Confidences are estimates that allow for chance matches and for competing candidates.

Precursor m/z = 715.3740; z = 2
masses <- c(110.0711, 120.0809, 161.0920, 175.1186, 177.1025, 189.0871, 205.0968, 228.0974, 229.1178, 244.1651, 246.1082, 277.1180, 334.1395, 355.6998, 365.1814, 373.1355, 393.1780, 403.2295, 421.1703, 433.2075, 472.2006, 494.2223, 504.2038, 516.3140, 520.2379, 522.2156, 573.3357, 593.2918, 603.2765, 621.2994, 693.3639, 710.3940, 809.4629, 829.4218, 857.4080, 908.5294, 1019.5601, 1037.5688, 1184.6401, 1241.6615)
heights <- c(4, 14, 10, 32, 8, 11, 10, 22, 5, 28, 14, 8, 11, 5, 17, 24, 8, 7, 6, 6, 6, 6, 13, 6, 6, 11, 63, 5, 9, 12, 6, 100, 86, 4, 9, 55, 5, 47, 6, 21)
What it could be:
1. TSGFEVVHGLLDR | 99%
Molecular formula: C63H100N18O20
Monoisotopic mass: 1428.7361 Da
Error: -1.9 ppm
Intensity explained: 89%
Protein: phenylalanine--tRNA ligase (SMACR_05125, A0A8S8ZUV8)
Protein's organism: Sordaria macrospora
Precursor neutral mass: 1428.733 Da
Fragment annotation: 710.3940 -> y6+ | 809.4629 -> y7+ | 573.3357 -> y5+ | 908.5294 -> y8+ | 1037.5688 -> y9+ | 175.1186 -> y1+ | 228.0974 -> b3-H2O+ | 1241.6615 -> y11+ | 365.1814 -> a4+ | 246.1082 -> b3+ | 120.0809 -> F immonium | 504.2038 -> b5-H2O+ | 334.1395 -> int. GFE | 522.2156 -> b5+ | 189.0871 -> b2+ | 161.0920 -> a2+ | 205.0968 -> int. GF | 603.2765 -> b6-H2O+ | 857.4080 -> b8+ | 177.1025 -> int. GF-CO | 393.1780 -> b4+ | 277.1180 -> int. FE | 403.2295 -> y3+ | 516.3140 -> y4+ | 1184.6401 -> y10+ | 421.1703 -> int. SGFE | 693.3639 -> y6-NH3+ | 494.2223 -> a5+ | 433.2075 -> int. GFEV | 1019.5601 -> y9-H2O+ | 355.6998 -> y6++ | 229.1178 -> int. EV | 829.4218 -> a8+ | 110.0711 -> H immonium

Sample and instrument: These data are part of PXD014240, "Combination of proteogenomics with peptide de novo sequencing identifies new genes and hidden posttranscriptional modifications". Taxon: Sordaria macrospora. Conditions of this sample: strain: R19027 (wild type); genotype: wild type; genome: PRJNA391581; material: mycelium; time: 7 days; medium: BMM liquid medium; method: trypsin digestion, pH 8. The peptides result from digestion with trypsin.